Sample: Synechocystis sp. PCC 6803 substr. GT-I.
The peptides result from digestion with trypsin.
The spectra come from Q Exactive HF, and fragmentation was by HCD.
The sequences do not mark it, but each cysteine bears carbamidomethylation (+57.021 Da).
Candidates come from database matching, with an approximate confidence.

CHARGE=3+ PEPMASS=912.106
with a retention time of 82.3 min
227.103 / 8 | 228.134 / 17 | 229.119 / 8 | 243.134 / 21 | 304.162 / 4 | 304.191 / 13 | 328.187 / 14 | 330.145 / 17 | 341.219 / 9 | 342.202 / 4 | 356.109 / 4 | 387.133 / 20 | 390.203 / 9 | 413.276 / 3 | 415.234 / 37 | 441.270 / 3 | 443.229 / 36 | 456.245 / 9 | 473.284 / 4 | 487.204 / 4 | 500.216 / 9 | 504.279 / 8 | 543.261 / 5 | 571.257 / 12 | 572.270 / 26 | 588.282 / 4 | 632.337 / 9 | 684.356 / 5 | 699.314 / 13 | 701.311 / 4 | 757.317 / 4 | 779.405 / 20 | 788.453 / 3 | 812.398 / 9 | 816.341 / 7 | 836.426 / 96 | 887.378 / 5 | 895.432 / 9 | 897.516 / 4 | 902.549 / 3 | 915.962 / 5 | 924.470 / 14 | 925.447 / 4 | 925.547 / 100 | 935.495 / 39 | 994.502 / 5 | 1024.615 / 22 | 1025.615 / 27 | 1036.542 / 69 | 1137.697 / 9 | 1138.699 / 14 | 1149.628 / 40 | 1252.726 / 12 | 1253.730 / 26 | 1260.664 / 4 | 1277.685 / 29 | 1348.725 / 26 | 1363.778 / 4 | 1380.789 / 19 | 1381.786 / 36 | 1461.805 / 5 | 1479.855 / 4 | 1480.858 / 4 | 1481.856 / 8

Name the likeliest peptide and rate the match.
[-17.0265]-QAFLEEDAPECLAQLTVGFQSLER, 99%

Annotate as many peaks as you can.
PE internal = 227.103, LE internal = 243.134, y2 = 304.162, b3 = 330.145, PEC internal = 387.133, y6^2 = 390.203, a4 = 415.234, b4 = 443.229, LEED internal = 487.204, PECL internal = 500.216, y4 = 504.279, PECLA internal = 571.257, b5 = 572.270, y5 = 632.337, PECLAQ internal = 699.314, b6 = 701.311, y6 = 779.405, b7 = 816.341, y7 = 836.426, b8 = 887.378, y16-NH3^2 = 915.962, y16^2 = 924.470, y8 = 935.495, y9 = 1036.542, y10 = 1149.628, y11-NH3 = 1260.664, y11 = 1277.685, y12 = 1348.725, y13 = 1461.805

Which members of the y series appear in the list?
y2, y4, y5, y6, y7, y8, y9, y10, y11, y12, y13 and y16.

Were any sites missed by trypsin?
No, none.

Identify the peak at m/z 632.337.
m/z 632.337 is identified as y5, representing the last 5 residues (QSLER), charge 1+.